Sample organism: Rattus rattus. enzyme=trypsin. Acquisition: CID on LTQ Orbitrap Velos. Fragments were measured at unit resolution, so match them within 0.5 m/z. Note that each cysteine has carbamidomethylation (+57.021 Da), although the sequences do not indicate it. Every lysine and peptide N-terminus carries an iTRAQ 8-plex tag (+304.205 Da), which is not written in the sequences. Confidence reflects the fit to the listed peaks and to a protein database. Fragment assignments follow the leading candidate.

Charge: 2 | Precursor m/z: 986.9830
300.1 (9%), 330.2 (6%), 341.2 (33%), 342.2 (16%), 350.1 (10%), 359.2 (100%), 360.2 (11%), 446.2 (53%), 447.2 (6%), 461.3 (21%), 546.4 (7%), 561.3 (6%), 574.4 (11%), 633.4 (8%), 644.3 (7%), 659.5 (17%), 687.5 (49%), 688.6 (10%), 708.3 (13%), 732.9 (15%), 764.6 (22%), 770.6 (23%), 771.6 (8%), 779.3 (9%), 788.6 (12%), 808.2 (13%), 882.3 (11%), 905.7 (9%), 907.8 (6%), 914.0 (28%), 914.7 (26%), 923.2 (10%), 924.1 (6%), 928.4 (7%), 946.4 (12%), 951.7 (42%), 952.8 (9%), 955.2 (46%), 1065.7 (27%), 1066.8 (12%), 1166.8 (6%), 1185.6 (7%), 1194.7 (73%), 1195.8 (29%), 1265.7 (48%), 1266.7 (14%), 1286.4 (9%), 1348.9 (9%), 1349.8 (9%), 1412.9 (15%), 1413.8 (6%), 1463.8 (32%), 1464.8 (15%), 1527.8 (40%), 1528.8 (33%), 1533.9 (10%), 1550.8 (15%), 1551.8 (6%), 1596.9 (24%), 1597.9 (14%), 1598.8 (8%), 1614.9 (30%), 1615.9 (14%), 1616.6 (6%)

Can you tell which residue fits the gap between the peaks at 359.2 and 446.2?
With a residue mass of 87.0, serine (S) matches the gap of 87.0.

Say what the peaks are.
341.2 (y3-H2O), 359.2 (y3), 360.2 (y3 iso1), 446.2 (y4), 447.2 (y4 iso1), 461.3 (b1), 546.4 (a2), 561.3 (y5), 574.4 (b2), 633.4 (b8++), 659.5 (a3), 687.5 (b3), 688.6 (b3 iso1), 708.3 (y6), 764.6 (b10++), 770.6 (b4-H2O), 779.3 (y7), 788.6 (b4), 808.2 (b11++), 914.0 (b13++), 951.7 (b5), 952.8 (b5 iso1), 1065.7 (b6), 1066.8 (b6 iso1), 1166.8 (a7), 1185.6 (y10), 1194.7 (b7), 1195.8 (b7 iso1), 1265.7 (b8), 1266.7 (b8 iso1), 1286.4 (y11), 1412.9 (b9), 1413.8 (b9 iso1), 1527.8 (b10), 1528.8 (b10 iso1), 1596.9 (b11-H2O), 1614.9 (b11), 1615.9 (b11 iso1)

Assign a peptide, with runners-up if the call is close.
RIITYNEAM[+15.9949]DSPDQ (99%)

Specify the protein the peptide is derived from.
Nuclear FMR1 interacting protein 2 (Nufip2, A0ABK0LC18, Rattus norvegicus), residues 678 to 691.

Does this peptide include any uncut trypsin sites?
The chain stayed uncut after R1, which makes 1.

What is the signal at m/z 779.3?
Assignment for m/z 779.3: y7, i.e. the last 7 residues (AMDSPDQ), charge 1+.